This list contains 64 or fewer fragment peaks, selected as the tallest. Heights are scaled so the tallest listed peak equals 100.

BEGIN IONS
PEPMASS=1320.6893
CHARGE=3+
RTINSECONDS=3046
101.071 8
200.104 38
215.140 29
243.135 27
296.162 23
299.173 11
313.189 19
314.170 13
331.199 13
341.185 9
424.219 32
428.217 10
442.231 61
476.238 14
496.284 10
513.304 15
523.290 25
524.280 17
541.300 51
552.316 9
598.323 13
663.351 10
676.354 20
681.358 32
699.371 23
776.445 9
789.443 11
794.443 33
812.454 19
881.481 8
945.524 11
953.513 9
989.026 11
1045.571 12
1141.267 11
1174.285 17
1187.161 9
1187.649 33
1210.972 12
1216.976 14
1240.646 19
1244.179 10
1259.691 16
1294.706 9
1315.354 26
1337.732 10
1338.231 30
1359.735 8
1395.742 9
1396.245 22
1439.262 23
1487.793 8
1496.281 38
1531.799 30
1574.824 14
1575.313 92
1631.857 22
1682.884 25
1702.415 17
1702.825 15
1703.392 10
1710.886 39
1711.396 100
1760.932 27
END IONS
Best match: EIAQVGTISANSDSTIGNIIAEAMSKVGKEGVITVEEAK (confidence 90%)
PTMs: none | Precursor mass error: +1.3 ppm | Explained intensity: 43% | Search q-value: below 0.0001 | Species: Nitratidesulfovibrio vulgaris
Interpreted peaks:
101.071 → imm(Q)
215.140 → a2
243.135 → b2
296.162 → b3-H2O
299.173 → int(AQV)
313.189 → int(IAQ)
314.170 → b3
424.219 → b4-H2O
442.231 → b4
476.238 → y4
513.304 → a5
523.290 → b5-H2O
524.280 → b5-NH3
541.300 → b5
598.323 → b6
676.354 → y6
681.358 → b7-H2O
699.371 → b7
789.443 → y7
794.443 → b8-H2O
812.454 → b8
881.481 → b9-H2O
945.524 → y9
1259.691 → y12
1337.732 → y26++
1338.231 → y26++ 13C
1574.824 → y31++

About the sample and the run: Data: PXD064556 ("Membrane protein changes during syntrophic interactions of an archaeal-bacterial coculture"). The study's record names Nitratidesulfovibrio vulgaris str. Hildenborough and Methanococcus maripaludis S2. Sample conditions: material: whole cells; medium: CCMA medium, anaerobic, 37 °C; time: stationary phase. Digestion was done with trypsin. For these measurements the instrument was Orbitrap Exploris 480 and fragmentation was done by HCD.